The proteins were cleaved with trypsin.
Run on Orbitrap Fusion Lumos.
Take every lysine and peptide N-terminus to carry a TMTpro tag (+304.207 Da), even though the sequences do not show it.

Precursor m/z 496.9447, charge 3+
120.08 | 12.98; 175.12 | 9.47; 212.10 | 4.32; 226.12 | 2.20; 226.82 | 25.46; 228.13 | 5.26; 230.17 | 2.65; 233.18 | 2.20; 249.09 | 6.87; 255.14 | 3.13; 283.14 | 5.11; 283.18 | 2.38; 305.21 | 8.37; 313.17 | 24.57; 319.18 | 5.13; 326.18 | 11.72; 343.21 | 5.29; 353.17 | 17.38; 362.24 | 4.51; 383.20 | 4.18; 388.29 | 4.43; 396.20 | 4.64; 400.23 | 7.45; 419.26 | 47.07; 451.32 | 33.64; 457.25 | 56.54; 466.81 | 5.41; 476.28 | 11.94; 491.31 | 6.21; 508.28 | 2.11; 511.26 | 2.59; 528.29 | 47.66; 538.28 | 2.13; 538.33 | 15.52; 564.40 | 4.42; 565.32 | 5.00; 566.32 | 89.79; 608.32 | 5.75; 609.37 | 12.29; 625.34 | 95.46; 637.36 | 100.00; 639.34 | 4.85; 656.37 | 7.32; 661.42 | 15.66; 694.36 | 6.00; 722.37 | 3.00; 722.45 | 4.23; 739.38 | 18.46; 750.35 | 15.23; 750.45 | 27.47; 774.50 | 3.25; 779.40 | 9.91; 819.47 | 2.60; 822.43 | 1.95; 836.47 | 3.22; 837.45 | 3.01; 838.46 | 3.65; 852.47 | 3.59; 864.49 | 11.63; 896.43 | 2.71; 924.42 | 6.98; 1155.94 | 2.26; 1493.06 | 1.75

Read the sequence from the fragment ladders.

The precursor at m/z 496.9447, charge 3+, has a neutral mass of 1487.812 Da.

Starting from water plus a proton (19.018), the y series reads from the C-terminus:
y1 175.12: +156.10 = R
y3 343.21: +168.09 = possibly A + P
y4 400.23: +57.02 = G
y5 457.25: +57.02 = G
y6 528.29: +71.04 = A
y7 625.34: +97.05 = P
y8 739.38: +114.04 = N
y9 852.47: +113.09 = L/I
Remainder from the last y ion to MH+: 636.35 = a gap of unknown composition

b series | from N-terminus | start H+ (1.007):
b1 419.26: +418.25 = N with the terminal +304.21
b2 566.32: +147.06 = F
b3 637.36: +71.04 = A
b4 750.45: +113.09 = L/I
b5 864.49: +114.04 = N

Putting the steps together: NFALNPAGG[168.09]R. This is not a full sequence. Mass does not tell L from I, so L stands for either.

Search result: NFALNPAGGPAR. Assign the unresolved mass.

PA accounts for the 168.09 gap (calc. 168.090).
Whole peptide: calculated 1487.817 Da, measured 1487.812.

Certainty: 99%
Ions assigned: 637.36 is b3; 625.34 is y7; 566.32 is b2; 457.25 is y5; 528.29 is y6; 419.26 is b1; 750.45 is b4; 313.17 is y7²⁺; 739.38 is y8; 538.33 is a2; 120.08 is immonium F; 609.37 is a3; 326.18 is y3-NH3; 864.49 is b5; 175.12 is y1; 305.21 is tag ion; 400.23 is y4; 608.32 is y7-NH3; 343.21 is y3; 228.13 is internal LN; 283.14 is internal NPA; 212.10 is internal NP; 722.45 is a4; 383.20 is y4-NH3; 852.47 is y9; 511.26 is y6-NH3; 226.12 is internal PAG